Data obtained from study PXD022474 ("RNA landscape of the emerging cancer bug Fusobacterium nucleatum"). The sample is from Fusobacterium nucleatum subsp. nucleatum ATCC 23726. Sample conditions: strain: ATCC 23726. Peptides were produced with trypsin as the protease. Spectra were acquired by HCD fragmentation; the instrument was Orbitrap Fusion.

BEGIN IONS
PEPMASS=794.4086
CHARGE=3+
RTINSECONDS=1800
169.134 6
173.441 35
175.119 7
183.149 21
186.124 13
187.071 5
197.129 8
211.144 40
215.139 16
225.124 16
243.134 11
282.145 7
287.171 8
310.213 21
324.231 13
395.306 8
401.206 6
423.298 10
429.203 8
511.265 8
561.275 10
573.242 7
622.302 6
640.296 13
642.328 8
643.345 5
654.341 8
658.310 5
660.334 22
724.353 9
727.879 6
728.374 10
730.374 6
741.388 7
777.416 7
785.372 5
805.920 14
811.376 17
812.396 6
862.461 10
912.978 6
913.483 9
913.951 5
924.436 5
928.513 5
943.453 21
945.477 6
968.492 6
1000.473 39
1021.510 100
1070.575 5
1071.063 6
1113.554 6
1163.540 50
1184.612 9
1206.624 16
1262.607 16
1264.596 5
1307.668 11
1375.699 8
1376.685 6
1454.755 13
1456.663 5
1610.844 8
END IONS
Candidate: (ac)-LSGEQTIGVFTGKPLSYGGSQGR - 0.80; else none of these - 0.20
Precursor neutral mass: 2380.204 Da
Peaks accounted for: 175.12 y1; 561.28 y6; 811.38 y8; 924.44 y9; 1021.51 y10; 511.27 y10++; 1206.62 y12; 1307.67 y13; 654.34 y13++; 1454.76 y14; 727.88 y14++; 777.42 y15++; 1610.84 y16; 805.92 y16++; 862.46 y17++; 912.98 y18++; 1113.55 y22++; 243.13 b2; 429.20 b4; 658.31 b6; 968.49 y19-NH3++; 225.12 b2-H2O; 282.15 b3-H2O; 640.30 b6-H2O; 215.14 a2; 401.21 a4; 183.15 int PL-CO; 186.12 int GK; 187.07 int GE; 211.14 int PL; 287.17 int TGK; 728.37 y14++ isotope; 913.48 y18++ isotope